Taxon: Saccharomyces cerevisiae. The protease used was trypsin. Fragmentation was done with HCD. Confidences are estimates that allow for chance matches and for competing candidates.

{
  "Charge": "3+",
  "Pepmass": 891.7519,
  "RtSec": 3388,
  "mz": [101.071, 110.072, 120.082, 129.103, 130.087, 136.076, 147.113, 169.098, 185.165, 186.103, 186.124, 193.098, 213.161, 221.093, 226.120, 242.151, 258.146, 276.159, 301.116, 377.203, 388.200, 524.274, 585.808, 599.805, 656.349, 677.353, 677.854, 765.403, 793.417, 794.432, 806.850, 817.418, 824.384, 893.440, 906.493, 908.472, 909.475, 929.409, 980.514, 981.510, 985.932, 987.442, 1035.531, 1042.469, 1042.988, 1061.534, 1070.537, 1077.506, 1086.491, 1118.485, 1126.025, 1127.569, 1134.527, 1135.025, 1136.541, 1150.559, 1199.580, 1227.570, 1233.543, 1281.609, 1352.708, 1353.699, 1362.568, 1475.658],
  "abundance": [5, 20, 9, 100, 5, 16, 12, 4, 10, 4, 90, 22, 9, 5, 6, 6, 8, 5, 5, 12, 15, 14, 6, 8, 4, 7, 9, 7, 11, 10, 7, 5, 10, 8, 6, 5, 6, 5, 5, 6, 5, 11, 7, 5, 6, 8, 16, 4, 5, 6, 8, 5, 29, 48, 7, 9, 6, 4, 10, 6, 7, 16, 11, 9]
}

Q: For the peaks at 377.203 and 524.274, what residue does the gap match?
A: The peaks are 147.071 apart, matching phenylalanine (F) with residue mass 147.068.

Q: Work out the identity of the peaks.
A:
mz,ion
147.11,y(1) +K
276.16,y(2) +E
377.20,y(3) +T
524.27,y(4) +F
824.38,y(7) +GNE
987.44,y(8) +Y
1118.49,y(9) +M
1362.57,y(11) +ED
1475.66,y(12) +L
806.85,y(13)++ +H
985.93,y(17)++
1042.47,y(18)++ +L
1134.53,y(20)++ +PS
221.09,b(2) +GY
817.42,b(9)
1061.53,b(11) +PF
599.81,b(12)++ +H
656.35,b(13)++ +L
129.10,y(1)-H2O
130.09,y(1)-NH3
258.15,y(2)-H2O
1126.03,y(20)-NH3++
388.20,b(4)-H2O
193.10,a(2)
301.12,int(GNE)
110.07,immonium H
120.08,immonium F
136.08,immonium Y
1135.03,y(20)++ isotope

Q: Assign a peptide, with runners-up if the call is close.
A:
#1 GYGKPSLGGPFHLEDMYGNEFTEK (0.99)

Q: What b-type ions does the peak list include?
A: b2, b9, b11, b12 and b13.

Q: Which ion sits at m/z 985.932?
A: For m/z 985.932, the assignment is y(17)++: the last 17 residues (GGPFHLEDMYGNEFTEK), charge 2+.

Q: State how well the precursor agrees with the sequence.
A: The deviation from the calculated m/z of 891.7478 is +4.5 ppm.

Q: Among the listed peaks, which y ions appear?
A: y1, y2, y3, y4, y7, y8, y9, y11, y12, y13, y17, y18 and y20.